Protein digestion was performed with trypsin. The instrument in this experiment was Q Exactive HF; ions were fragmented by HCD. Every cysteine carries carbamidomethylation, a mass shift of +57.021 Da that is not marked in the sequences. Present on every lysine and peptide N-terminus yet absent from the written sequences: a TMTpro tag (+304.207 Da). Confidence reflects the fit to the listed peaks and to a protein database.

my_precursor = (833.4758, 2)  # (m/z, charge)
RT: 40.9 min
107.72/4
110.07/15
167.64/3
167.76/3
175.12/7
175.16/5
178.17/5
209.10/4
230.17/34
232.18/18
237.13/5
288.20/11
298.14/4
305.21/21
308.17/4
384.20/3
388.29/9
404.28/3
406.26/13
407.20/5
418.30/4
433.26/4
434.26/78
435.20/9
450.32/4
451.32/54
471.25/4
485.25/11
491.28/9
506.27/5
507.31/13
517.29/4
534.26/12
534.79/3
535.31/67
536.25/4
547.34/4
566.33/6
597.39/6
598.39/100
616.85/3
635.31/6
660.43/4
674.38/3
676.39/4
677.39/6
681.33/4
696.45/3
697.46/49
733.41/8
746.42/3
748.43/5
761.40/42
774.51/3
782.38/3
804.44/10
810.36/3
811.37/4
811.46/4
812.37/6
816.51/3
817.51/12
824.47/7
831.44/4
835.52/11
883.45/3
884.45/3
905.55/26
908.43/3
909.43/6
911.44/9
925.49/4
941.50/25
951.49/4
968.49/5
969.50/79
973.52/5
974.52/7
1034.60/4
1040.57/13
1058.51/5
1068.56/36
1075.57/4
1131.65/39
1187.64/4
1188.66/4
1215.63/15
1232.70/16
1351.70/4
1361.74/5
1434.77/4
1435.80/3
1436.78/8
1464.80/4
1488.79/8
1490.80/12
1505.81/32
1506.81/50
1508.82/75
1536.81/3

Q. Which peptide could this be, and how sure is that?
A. ETPEAHVFK
ID confidence: 99%

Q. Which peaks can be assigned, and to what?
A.
y2: 598.39
b6: 969.50
b1: 434.26
b2: 535.31
y1: 451.32
y3: 697.46
b4: 761.40
y7: 1131.65
b7: 1068.56
y5: 905.55
a6: 941.50
whole tag: 305.21
y8: 1232.70
H immonium: 110.07
b8: 1215.63
a2: 507.31
a7: 1040.57
a1: 406.26
int(PEAHV): 534.26
b6²⁺: 485.25
int(PEAH): 435.20
a4: 733.41
prec-H2O²⁺: 824.47
y7²⁺: 566.33
int(HV): 237.13
b2-H2O: 517.29
a8: 1187.64
int(AHV): 308.17
y6: 1034.60
int(PEA): 298.14
int(AH): 209.10
b6-H2O: 951.49
y4-H2O: 816.51
b7²⁺: 534.79
y8²⁺: 616.85
int(HVF): 384.20

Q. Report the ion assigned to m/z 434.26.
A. The ion at m/z 434.26 is b1, corresponding to the first residue (E), charge 1+.

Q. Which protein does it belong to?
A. 17.4 kDa class I heat shock protein (HSP17.4A, P19036), residues 55 to 63; it is shared, with other genes numbering 6.